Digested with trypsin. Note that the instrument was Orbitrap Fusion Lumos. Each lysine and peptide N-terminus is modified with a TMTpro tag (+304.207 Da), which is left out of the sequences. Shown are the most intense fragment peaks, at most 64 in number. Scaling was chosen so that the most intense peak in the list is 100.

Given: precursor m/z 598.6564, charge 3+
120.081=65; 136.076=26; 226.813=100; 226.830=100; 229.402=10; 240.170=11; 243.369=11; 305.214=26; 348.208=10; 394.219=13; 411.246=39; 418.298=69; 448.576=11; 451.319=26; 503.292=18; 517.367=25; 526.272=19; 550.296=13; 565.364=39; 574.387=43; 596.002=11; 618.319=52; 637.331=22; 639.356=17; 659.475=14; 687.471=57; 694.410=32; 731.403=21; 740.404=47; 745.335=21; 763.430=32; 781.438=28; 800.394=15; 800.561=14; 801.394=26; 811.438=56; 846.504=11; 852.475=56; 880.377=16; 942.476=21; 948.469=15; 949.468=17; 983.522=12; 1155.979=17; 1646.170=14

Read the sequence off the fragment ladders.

The precursor at m/z 598.6564 with charge 3+ has a neutral mass of 1792.947 Da.

y ions read from the C-terminal end; the starting point is water plus a proton (19.018):
y ion 411.246: +392.228 = an open gap
y ion 526.272: +115.026 = D
y ion 639.356: +113.084 = L/I
y ion 740.404: +101.048 = T
y ion 811.438: +71.034 = A
y ion 942.476: +131.038 = M
Remainder from the last y ion to MH+: 851.48 = an open gap

b series, N-terminal residue first, counted from a proton (1.007):
b1 418.298: +417.291 = L/I with the terminal +304.21
b2 565.364: +147.066 = F
b3 694.410: +129.046 = E
b4 781.438: +87.028 = S
b5 852.475: +71.037 = A
b6 983.522: +131.047 = M

What the steps support is LFESAMATLD<gap 392.228>; they leave the rest open. L = Leu or Ile.

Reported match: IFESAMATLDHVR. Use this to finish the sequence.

Gap 392.228 -> HVR (392.228)
Its calculated mass is 1792.947 Da, and the precursor gives 1792.947.

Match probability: 99%
Assigned peaks:
120.081  Imm-F
305.214  tag ion
394.219  y3-NH3
411.246  y3
418.298  b1
526.272  y4
565.364  b2
639.356  y5
694.410  b3
740.404  y6
763.430  b4-H2O
781.438  b4
811.438  y7
852.475  b5
942.476  y8
983.522  b6
Likely also present: NMSYFLISELNR (3+, m/z 597.65): b2 550.296, y5 618.319, b3 637.331, y6 731.403, b4 800.394